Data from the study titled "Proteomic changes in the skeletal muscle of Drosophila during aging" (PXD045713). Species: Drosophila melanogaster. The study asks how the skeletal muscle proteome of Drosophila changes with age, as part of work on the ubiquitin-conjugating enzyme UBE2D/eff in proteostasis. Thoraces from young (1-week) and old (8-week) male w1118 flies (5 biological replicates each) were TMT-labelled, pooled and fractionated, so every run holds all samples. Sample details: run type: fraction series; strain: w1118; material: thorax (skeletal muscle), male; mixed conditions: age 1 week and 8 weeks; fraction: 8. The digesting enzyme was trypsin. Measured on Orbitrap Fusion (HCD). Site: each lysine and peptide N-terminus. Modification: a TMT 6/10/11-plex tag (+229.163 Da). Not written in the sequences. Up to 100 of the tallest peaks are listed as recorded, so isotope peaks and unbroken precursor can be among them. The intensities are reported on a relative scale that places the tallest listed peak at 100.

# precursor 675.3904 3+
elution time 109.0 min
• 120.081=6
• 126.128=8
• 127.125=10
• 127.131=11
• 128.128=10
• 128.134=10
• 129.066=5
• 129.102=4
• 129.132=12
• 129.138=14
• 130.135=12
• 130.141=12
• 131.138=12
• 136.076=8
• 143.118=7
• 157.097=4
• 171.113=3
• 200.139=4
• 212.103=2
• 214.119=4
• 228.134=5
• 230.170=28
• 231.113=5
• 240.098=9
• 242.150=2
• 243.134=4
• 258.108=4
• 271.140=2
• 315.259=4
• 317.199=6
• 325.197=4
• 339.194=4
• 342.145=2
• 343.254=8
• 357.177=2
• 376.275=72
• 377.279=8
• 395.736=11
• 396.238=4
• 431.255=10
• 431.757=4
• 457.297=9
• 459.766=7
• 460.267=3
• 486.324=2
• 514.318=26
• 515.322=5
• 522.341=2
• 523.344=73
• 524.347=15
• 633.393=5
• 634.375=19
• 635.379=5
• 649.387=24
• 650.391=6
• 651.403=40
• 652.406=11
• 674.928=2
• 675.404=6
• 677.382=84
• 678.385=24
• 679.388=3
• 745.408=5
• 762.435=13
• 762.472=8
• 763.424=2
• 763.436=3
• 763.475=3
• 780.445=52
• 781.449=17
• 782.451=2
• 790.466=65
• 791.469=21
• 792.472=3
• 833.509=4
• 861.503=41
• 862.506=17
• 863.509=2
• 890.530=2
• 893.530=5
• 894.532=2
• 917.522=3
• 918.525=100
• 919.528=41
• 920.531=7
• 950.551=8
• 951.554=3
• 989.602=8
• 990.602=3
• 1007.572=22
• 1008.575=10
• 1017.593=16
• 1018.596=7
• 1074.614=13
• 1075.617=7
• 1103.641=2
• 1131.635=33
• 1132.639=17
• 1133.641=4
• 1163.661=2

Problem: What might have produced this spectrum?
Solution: LNGYLAGVGGIEQFK - confident

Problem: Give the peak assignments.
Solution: 120.081 -> F immonium, 126.128 -> tag reporter, 127.125 -> tag reporter, 127.131 -> tag reporter, 128.128 -> tag reporter, 128.134 -> tag reporter, 129.066 -> internal-AG, 129.102 -> internal-GV-CO, 129.132 -> tag reporter, 129.138 -> tag reporter, 130.135 -> tag reporter, 130.141 -> tag reporter, 131.138 -> tag reporter, 136.076 -> Y immonium, 143.118 -> internal-GI-CO, 157.097 -> internal-GV, 171.113 -> internal-GI, 214.119 -> internal-GVG, 228.134 -> internal-AGV, 230.170 -> tag ion, 240.098 -> internal-EQ-H2O, 242.150 -> internal-LAG, 243.134 -> internal-IE, 258.108 -> internal-EQ, 271.140 -> internal-GVGG, 315.259 -> a1, 343.254 -> b1, 357.177 -> internal-GGIE, 376.275 -> y1, 377.279 -> y1 M+1, 457.297 -> b2, 486.324 -> a3, 514.318 -> b3, 515.322 -> b3 M+1, 523.344 -> y2, 524.347 -> y2 M+1, 633.393 -> y3-H2O, 634.375 -> y3-NH3, 635.379 -> y3-NH3 M+1, 649.387 -> a4, 650.391 -> a4 M+1, 651.403 -> y3, 652.406 -> y3 M+1, 677.382 -> b4, 678.385 -> b4 M+1, 679.388 -> b4 M+2, 762.435 -> y4-H2O, 762.472 -> a5, 763.424 -> y4-NH3, 763.436 -> y4-H2O M+1, 763.475 -> a5 M+1, 780.445 -> y4, 781.449 -> y4 M+1, 782.451 -> y4 M+2, 790.466 -> b5, 791.469 -> b5 M+1, 792.472 -> b5 M+2, 833.509 -> a6, 861.503 -> b6, 862.506 -> b6 M+1, 863.509 -> b6 M+2, 890.530 -> a7, 893.530 -> y5, 894.532 -> y5 M+1, 918.525 -> b7, 919.528 -> b7 M+1, 920.531 -> b7 M+2, 950.551 -> y6, 951.554 -> y6 M+1, 989.602 -> a8, 990.602 -> a8 M+1, 1007.572 -> y7, 1008.575 -> y7 M+1, 1017.593 -> b8, 1018.596 -> b8 M+1, 1074.614 -> b9, 1075.617 -> b9 M+1, 1103.641 -> a10, 1131.635 -> b10, 1132.639 -> b10 M+1, 1133.641 -> b10 M+2, 1163.661 -> y9

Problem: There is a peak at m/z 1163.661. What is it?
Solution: m/z 1163.661 = y9; the last 9 residues (GVGGIEQFK), charge 1+.

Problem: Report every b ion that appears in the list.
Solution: b1, b2, b3, b4, b5, b6, b7, b8, b9 and b10.

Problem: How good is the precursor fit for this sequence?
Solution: Against the calculated m/z of 675.3909, the error is -0.7 ppm.